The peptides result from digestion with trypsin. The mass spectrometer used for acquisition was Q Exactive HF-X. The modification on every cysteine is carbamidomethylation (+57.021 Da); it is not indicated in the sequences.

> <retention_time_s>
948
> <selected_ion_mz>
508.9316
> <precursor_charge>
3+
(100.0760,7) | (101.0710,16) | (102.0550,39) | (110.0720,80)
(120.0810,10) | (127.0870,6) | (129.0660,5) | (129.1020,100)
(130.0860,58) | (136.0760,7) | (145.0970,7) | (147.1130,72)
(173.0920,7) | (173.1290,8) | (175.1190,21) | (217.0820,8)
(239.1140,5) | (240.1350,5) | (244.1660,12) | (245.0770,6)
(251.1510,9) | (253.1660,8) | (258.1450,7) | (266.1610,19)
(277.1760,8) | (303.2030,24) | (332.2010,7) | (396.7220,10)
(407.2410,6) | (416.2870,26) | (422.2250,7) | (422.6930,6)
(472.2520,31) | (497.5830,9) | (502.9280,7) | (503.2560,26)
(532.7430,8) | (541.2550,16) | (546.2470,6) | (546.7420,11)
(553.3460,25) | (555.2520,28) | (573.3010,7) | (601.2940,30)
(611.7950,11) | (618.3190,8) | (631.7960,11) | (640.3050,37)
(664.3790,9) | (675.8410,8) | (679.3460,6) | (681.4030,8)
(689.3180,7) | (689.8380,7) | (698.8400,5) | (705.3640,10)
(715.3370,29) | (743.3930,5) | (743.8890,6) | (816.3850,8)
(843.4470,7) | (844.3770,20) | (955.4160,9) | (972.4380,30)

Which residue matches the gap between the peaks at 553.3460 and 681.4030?
Spacing 128.0570 -> glutamine (Q), residue mass 128.0586.

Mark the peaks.
147.1130: y1; 303.2030: y3; 416.2870: y4; 553.3460: y5; 277.1760: y5²⁺; 681.4030: y6; 472.2520: b4; 601.2940: b5; 715.3370: b6; 844.3770: b7; 422.6930: b7²⁺; 972.4380: b8; 555.2520: b9²⁺; 611.7950: b10²⁺; 640.3050: b11²⁺; 689.8380: b12²⁺; 129.1020: y1-H2O; 130.0860: y1-NH3; 664.3790: y6-NH3; 396.7220: y7-H2O²⁺; 253.1660: b2-NH3; 127.0870: b2-NH3²⁺; 955.4160: b8-NH3; 546.2470: b9-H2O²⁺; 546.7420: b9-NH3²⁺; 631.7960: b11-NH3²⁺; 573.3010: a5; 816.3850: a7; 502.9280: p-H2O³⁺; 503.2560: p-NH3³⁺; 217.0820: DE-CO internal; 245.0770: DE internal; 251.1510: HL internal; 407.2410: HLGV internal; 101.0710: imm Q; 102.0550: imm E; 110.0720: imm H

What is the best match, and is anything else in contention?
LRSDENEQHLGVK
Estimated confidence: 99%
Other possibilities: none